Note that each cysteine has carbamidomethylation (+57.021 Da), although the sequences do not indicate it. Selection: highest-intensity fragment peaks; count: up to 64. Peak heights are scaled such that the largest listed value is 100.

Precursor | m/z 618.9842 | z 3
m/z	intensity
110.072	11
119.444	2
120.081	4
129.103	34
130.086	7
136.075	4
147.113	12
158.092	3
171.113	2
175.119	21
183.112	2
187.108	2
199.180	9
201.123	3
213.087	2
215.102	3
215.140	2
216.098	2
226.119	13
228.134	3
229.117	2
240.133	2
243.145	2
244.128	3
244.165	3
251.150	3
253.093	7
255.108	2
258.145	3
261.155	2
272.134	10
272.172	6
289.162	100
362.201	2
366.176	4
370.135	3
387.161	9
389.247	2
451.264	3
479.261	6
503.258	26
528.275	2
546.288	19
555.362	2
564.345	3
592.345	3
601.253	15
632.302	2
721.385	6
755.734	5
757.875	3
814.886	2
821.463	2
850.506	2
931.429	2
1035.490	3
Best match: ILDHLEVSCNKPSTNK - 99%
Monoisotopic mass: 1853.9305 Da
Precursor mass error: +0.1 ppm
Intensity explained: 34%
Cleavages seen: 9 of 15
Species: Homo sapiens
Order taken from the database: D3-H4, S8-K11, P12-S13
Peak annotations: 110.07 -> immonium H, 129.10 -> y1-H2O, 130.09 -> y1-NH3, 147.11 -> y1, 199.18 -> a2, 240.13 -> b4++, 243.15 -> y2-H2O, 244.13 -> y2-NH3, 261.16 -> y2, 362.20 -> y3, 366.18 -> internal-LDH, 451.26 -> a4, 479.26 -> b4, 528.28 -> y5-H2O, 546.29 -> y5, 564.35 -> a5, 592.35 -> b5, 632.30 -> y11++, 721.39 -> b6, 814.89 -> y14++, 931.43 -> y8-NH3, 1035.49 -> y9

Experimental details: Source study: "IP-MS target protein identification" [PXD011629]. Enzymatic digestion was performed using trypsin. Precursor fragmentation: HCD.